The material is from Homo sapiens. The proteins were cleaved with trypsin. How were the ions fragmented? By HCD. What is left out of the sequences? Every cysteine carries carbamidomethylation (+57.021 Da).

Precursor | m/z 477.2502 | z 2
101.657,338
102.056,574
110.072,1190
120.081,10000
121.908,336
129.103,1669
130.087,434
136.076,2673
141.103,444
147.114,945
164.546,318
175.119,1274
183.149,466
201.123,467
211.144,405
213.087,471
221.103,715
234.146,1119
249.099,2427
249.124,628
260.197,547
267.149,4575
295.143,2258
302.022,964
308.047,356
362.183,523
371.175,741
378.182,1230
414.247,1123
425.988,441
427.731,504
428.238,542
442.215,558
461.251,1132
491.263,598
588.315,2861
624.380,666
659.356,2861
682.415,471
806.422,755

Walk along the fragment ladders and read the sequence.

For the precursor at m/z 477.2502 in charge state 2+, the neutral mass is 952.486 Da.

y ladder from the C-terminus, baseline water + proton = 19.018:
y1 147.114: +128.096 = K
y3 378.182: +231.068 = a gap, perhaps A + C(+57.02)
y4 491.263: +113.081 = L/I
y5 588.315: +97.052 = P
y6 659.356: +71.041 = A
y7 806.422: +147.066 = F
Between the last y ion and the whole peptide (MH+): 147.07 = F

These steps get as far as FFAPL[231.068 Da]K, leaving the gaps open. I and L are not distinguished.

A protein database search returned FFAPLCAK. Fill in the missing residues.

231.068 = C[+57.0215]A (calculated 231.068)
The whole peptide comes to 952.484 Da, against 952.486 measured.

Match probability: 99%
Fragment matches:
120.081 → Imm-F
267.149 → a2
588.315 → y5
659.356 → y6
295.143 → b2
129.103 → y1-H2O
378.182 → y3
147.114 → y1
806.422 → y7
371.175 → PLC internal
491.263 → y4
442.215 → APLC internal
201.123 → y2-NH3
183.149 → PL-CO internal
130.087 → y1-NH3
211.144 → PL internal